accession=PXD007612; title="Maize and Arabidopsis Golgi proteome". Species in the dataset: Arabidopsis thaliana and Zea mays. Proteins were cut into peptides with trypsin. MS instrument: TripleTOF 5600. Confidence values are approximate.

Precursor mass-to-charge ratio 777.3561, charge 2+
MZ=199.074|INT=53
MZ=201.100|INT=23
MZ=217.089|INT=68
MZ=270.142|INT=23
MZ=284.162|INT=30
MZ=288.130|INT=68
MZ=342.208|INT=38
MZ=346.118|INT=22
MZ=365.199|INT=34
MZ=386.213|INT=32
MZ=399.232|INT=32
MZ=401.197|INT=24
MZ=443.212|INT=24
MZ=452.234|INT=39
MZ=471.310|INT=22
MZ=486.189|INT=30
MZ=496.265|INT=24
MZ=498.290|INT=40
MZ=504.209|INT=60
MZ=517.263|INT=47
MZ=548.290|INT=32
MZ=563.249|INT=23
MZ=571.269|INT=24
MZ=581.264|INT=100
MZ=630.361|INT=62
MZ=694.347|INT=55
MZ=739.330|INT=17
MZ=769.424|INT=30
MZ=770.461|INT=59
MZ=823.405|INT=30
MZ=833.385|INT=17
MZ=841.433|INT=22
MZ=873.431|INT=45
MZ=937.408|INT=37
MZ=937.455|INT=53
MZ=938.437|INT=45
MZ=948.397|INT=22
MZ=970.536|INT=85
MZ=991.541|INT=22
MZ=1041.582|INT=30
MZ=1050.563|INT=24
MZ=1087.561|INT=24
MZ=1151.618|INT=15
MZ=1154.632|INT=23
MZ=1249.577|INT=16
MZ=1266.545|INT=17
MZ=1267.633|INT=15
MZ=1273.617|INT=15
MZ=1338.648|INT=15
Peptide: DTADTINELESM(+15.99)AK
P(correct): 0.99
Modifications: oxidation on M12 | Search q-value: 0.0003 | Precursor neutral mass: 1552.698 Da
Annotated peaks:
| m/z | ion |
|---|---|
| 365.199 | y3 |
| 452.234 | y4 |
| 581.264 | y5 |
| 694.347 | y6 |
| 823.405 | y7 |
| 937.408 | y8 |
| 1050.563 | y9 |
| 1151.618 | y10 |
| 1266.545 | y11 |
| 217.089 | b2 |
| 288.130 | b3 |
| 504.209 | b5 |
| 563.249 | y5-18 |
| 630.361 | y6-64 |
| 517.263 | y9-17(2+) |
| 1249.577 | y11-17 |
| 199.074 | b2-18 |
| 486.189 | b5-18 |